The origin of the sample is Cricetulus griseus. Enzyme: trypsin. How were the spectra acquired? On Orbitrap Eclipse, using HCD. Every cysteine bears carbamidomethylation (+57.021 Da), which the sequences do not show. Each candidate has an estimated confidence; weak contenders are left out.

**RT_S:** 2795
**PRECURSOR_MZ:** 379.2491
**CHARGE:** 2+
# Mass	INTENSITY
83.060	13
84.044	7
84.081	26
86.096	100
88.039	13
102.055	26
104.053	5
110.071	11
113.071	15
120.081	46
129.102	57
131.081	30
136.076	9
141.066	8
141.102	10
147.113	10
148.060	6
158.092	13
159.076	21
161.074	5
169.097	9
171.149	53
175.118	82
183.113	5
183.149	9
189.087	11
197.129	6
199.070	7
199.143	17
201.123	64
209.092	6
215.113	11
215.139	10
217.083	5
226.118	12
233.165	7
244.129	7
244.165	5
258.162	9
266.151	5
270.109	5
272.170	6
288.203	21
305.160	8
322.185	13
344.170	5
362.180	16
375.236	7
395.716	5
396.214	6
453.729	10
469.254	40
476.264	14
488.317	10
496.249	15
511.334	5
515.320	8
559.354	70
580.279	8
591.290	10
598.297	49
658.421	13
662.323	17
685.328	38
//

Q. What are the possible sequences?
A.
  VVALTVR: 95%

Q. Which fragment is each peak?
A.
y1 +R 175.118
y3 +TV 375.236
y4 +L 488.317
y5 +A 559.354
y6 +V 658.421
b2 +VV 199.143
y1-17 158.092
a2 171.149
imm(L/I) 86.096

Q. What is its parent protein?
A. Small ribosomal subunit protein uS15m (Mrps15, A0A9J7GMX5), residues 154 to 160.

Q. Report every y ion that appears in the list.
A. y1, y3, y4, y5 and y6.